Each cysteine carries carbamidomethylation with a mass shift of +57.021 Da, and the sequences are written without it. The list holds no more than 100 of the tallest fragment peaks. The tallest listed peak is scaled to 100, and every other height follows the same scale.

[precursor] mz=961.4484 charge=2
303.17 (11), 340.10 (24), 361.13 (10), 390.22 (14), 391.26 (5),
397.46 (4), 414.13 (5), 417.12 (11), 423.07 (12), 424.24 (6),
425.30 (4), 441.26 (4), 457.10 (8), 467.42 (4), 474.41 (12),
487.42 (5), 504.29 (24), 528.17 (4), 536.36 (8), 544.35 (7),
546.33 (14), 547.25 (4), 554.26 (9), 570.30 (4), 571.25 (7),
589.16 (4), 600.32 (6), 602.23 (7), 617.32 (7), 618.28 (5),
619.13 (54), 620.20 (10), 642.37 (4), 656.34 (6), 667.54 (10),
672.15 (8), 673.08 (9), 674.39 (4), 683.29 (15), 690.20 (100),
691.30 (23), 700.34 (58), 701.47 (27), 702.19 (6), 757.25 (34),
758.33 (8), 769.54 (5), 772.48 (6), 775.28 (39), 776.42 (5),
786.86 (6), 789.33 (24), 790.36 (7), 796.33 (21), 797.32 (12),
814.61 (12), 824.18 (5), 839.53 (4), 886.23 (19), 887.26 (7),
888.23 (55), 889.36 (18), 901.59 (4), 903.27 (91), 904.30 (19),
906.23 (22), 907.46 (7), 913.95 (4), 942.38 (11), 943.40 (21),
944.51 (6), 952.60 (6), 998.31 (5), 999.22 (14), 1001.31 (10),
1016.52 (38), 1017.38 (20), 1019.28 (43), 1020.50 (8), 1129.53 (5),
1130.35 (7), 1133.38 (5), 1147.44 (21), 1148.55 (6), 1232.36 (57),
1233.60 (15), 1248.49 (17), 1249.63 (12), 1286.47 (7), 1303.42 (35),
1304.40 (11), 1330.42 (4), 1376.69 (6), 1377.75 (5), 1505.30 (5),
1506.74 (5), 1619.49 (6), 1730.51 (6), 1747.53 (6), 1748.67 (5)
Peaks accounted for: 303.17 = y3 +GAR, 390.22 = y4 +S, 504.29 = y5 +N, 619.13 = y6 +D, 690.20 = y7 +A, 789.33 = y8 +V, 903.27 = y9 +N, 1016.52 = y10 +L, 1147.44 = y11 +M, 1248.49 = y12 +T, 1376.69 = y13 +Q, 417.12 = b3 +(fo)-M(ox)IQ, 546.33 = b4 +E, 775.28 = b6 +QT, 906.23 = b7 +M, 1019.28 = b8 +L, 1133.38 = b9 +N, 1232.36 = b10 +V, 1303.42 = b11 +A, 1619.49 = b14 +DNS, 1747.53 = b16 +GA, 602.23 = y6-NH3, 672.15 = y7-H2O, 673.08 = y7-NH3, 886.23 = y9-NH3, 998.31 = y10-H2O, 1129.53 = y11-H2O, 1130.35 = y11-NH3, 528.17 = b4-H2O, 656.34 = b5-H2O, 757.25 = b6-H2O, 888.23 = b7-H2O, 1001.31 = b8-H2O, 1286.47 = b11-NH3, 1730.51 = b16-NH3, 547.25 = b4 13C, 620.20 = y6 13C, 691.30 = y7 13C, 776.42 = b6 13C, 790.36 = y8 13C, 887.26 = y9-NH3 13C, 904.30 = y9 13C, 1017.38 = y10 13C, 1148.55 = y11 13C, 1249.63 = y12 13C, 1304.40 = b11 13C, 1377.75 = y13 13C, 1748.67 = b16 13C
Peptide candidates:
1) (fo)-M(ox)IQEQTMLNVADNSGAR | likely
Neutral mass: 1920.882 Da

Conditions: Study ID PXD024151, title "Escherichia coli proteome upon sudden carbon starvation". The material is from Escherichia coli. The sample: material: cells. The protease used was trypsin. How were the spectra acquired? On LTQ Orbitrap Elite, using CID. The fragment scans are low resolution (about ±0.5 m/z).